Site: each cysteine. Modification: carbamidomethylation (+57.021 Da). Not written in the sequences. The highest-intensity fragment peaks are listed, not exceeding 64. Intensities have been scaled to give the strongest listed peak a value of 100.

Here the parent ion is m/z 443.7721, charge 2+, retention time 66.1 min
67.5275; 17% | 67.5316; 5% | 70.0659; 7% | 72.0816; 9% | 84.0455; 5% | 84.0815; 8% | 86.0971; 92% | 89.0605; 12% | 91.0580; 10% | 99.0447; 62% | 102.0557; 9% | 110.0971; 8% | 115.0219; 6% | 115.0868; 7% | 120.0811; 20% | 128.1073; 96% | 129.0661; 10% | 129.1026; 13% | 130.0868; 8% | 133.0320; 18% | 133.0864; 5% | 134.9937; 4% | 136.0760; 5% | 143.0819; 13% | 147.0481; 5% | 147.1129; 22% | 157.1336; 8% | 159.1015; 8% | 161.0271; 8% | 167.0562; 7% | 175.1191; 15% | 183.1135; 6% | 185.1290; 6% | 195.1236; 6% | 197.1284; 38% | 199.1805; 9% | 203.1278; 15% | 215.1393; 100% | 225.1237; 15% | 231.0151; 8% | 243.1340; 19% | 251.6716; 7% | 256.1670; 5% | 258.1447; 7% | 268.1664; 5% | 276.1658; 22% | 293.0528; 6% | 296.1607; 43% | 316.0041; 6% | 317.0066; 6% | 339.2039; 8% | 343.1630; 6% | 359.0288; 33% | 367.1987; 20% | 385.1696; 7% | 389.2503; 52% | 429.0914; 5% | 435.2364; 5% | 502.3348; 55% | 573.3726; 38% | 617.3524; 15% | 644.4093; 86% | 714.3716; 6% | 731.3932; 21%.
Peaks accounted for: 175.1191 = y1 +R, 276.1658 = y2 +T, 389.2503 = y3 +L, 502.3348 = y4 +L, 251.6716 = y4^2+, 573.3726 = y5 +A, 644.4093 = y6 +A, 243.1340 = b2 +EI, 225.1237 = b2-18, 296.1607 = b3-18, 367.1987 = b4-18, 102.0557 = a1, 215.1393 = a2, 115.0868 = int. AA-28, 143.0819 = int. AA, 157.1336 = int. IA-28, 185.1290 = int. IA, 256.1670 = int. IAA, 84.0455 = E-18 immonium, 86.0971 = L/I immonium
Top hit: EIAALLTR (confidence 99%)
Calculated monoisotopic mass: 885.5284 Da
Intensity explained: 51%
Bonds covered: 6 of 7
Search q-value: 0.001
Organism: Pristionchus pacificus
Precursor neutral mass: 885.530 Da

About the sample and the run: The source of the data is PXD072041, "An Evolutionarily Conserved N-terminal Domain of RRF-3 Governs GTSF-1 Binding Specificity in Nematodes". Organisms in this study: Caenorhabditis briggsae and Pristionchus pacificus. Conditions of this sample: material: whole animals (gravid adults); genotype: wild type; treatment: IgG control (rabbit IgG); time: adult; extract: immunoprecipitation. Protein digestion was performed with trypsin. Recorded with HCD fragmentation (instrument: Q Exactive Plus).